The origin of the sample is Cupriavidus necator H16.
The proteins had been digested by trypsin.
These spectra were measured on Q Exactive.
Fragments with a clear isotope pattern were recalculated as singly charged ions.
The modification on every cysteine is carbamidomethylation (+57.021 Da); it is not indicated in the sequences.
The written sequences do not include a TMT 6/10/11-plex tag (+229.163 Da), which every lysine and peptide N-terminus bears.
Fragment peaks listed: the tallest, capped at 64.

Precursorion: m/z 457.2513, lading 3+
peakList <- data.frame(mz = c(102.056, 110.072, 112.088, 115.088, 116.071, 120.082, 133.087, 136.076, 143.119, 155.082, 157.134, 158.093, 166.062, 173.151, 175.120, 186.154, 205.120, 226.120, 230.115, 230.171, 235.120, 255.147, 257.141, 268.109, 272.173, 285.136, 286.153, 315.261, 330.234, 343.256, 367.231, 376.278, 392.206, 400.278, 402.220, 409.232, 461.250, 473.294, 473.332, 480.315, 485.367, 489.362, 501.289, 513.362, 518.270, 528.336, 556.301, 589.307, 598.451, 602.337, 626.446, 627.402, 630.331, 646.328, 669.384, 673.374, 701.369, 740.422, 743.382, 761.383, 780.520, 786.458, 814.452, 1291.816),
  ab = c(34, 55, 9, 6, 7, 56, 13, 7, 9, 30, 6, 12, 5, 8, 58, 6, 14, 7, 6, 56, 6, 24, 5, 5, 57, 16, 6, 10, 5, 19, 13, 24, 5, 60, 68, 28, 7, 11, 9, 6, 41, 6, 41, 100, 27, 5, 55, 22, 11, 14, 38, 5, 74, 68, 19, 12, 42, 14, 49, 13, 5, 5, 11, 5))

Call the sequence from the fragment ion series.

The neutral mass is 1368.732 Da for the 3+ precursor at m/z 457.2513.

Stepping through the y ions from the C-terminus, beginning from water plus a proton (19.018):
y1 175.120: +156.102 = R
y2 272.173: +97.053 = P
y3 409.232: +137.059 = H
y4 556.301: +147.069 = F
y5 669.384: +113.083 = L/I
y6 740.422: +71.038 = A
What remains between the final y ion and the whole peptide (MH+)? 629.32 = an open gap

b ions read from the N-terminal end; the starting point is a proton (1.007):
b2 402.220: +401.213 = perhaps D + G, after taking off the terminal +229.16 (order unknown)
b3 501.289: +99.069 = V
b4 630.331: +129.042 = E
b5 701.369: +71.038 = A
b6 814.452: +113.083 = L/I

So far the sequence reads [gap 401.213]VEALFHPR, with masses in place of the unread parts. L is written for L/I.

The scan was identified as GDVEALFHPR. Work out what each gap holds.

(tmt)-GD accounts for the 401.213 gap (calc. 401.211).
Calculated mass 1368.735 Da; observed 1368.732 Da.

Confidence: 99%
Fragment ions: {"102.056": "immonium E", "110.072": "immonium H", "112.088": "immonium R-NH3", "120.082": "immonium F", "158.093": "y1-NH3", "175.120": "y1", "205.120": "y3(2+)", "230.171": "tag ion", "235.120": "internal HP", "255.147": "y2-NH3", "257.141": "internal FH-CO", "272.173": "y2", "285.136": "internal FH", "392.206": "y3-NH3", "402.220": "b2", "409.232": "y3", "473.294": "a3", "501.289": "b3", "556.301": "y4", "602.337": "a4", "630.331": "b4", "669.384": "y5", "673.374": "a5", "701.369": "b5", "740.422": "y6", "786.458": "a6", "814.452": "b6"}